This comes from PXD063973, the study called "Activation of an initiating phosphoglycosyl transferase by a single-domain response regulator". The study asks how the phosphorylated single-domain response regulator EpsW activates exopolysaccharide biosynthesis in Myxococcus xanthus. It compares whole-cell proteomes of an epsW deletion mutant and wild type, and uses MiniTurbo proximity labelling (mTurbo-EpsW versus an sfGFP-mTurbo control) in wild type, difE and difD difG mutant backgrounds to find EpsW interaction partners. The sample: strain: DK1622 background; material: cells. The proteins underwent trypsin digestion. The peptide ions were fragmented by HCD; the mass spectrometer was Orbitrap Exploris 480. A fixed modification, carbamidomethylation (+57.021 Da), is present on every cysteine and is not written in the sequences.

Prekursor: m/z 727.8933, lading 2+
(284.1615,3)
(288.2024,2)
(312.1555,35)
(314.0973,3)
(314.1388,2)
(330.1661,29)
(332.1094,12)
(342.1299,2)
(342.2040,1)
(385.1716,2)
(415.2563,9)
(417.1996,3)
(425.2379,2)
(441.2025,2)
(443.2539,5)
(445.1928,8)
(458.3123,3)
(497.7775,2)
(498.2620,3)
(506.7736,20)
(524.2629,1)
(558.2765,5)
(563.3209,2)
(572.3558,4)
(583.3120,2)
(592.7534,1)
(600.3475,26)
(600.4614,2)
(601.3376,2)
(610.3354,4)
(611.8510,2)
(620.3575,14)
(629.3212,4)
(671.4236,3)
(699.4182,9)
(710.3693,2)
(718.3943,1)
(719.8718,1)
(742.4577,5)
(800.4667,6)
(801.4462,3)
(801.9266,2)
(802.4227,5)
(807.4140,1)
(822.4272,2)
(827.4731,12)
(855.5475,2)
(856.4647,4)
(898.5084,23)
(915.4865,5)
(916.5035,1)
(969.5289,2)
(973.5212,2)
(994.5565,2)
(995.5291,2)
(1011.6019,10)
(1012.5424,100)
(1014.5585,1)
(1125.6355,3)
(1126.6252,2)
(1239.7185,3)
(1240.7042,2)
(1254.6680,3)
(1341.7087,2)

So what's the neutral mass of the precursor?
1453.772 Da, the result of (m/z minus 1.00728) times 2.

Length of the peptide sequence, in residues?
The peptide is 13 residues long.

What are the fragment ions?
288.2024,y2
458.3123,y4
572.3558,y5
671.4236,y6
800.4667,y7
915.4865,y8
1012.5424,y9
506.7736,y9^2+
1125.6355,y10
563.3209,y10^2+
1254.6680,y11
1341.7087,y12
330.1661,b3
443.2539,b4
994.5565,y9-H2O
995.5291,y9-NH3
497.7775,y9-H2O^2+
498.2620,y9-NH3^2+
312.1555,b3-H2O
425.2379,b4-H2O
415.2563,a4
342.1299,int PDE
441.2025,int PDEV

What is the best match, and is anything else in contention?
LSEIPDEVNGLLR
ID confidence: very high, 99%

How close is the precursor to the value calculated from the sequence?
Since the calculated m/z is 727.8961, the error works out to -3.9 ppm.

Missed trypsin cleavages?
Zero.

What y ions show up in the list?
y2, y4, y5, y6, y7, y8, y9, y10, y11 and y12.